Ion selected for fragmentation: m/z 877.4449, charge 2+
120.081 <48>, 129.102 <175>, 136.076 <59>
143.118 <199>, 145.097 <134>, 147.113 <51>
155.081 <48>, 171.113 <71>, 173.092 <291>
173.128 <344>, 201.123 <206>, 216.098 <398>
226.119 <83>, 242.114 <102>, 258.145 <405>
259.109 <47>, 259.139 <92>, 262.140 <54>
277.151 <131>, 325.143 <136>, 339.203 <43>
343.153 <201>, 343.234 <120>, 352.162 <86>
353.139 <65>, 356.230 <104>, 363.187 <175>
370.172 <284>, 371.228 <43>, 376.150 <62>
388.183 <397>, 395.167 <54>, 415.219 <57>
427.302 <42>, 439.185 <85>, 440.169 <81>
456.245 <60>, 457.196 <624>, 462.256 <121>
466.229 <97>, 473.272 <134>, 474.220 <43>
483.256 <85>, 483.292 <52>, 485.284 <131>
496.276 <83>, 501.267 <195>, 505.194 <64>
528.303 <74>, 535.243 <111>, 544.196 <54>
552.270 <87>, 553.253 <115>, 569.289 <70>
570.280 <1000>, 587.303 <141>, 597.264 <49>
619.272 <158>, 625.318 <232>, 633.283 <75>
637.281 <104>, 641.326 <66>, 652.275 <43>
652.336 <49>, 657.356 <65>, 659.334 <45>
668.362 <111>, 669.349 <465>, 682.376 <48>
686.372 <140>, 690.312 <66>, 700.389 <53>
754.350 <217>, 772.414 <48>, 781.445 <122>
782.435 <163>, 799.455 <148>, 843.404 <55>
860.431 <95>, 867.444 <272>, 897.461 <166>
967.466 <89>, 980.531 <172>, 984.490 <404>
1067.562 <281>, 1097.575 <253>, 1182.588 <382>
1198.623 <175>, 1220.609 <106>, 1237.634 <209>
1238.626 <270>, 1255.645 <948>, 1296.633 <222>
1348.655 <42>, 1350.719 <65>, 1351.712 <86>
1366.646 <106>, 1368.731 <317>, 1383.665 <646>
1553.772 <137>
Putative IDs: {"SIGISNN(+0.98)SIIEYVTDK": 0.98}
Elemental formula: C76H124N18O29; Calculated mass: 1752.8782 Da; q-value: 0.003; Residues the ladder does not order: S1-I2, I10-E11
Interpreted peaks:
y1-H2O+: 129.10
imm Y: 136.08
y1+: 147.11
a2+: 173.13
b2+: 201.12
b3+: 258.15
y2+: 262.14
a4+: 343.23
y3+: 363.19
b4+: 371.23
y4+: 462.26
y5+: 625.32
y7+: 867.44
y8+: 980.53
y9+: 1067.56
y10+: 1182.59
y11+: 1296.63
y12-NH3+: 1366.65
y12+: 1383.67
y14+: 1553.77

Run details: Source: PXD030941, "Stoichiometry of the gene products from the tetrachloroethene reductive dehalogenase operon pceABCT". Digestion enzyme: trypsin. Instrument used: Orbitrap Exploris 480.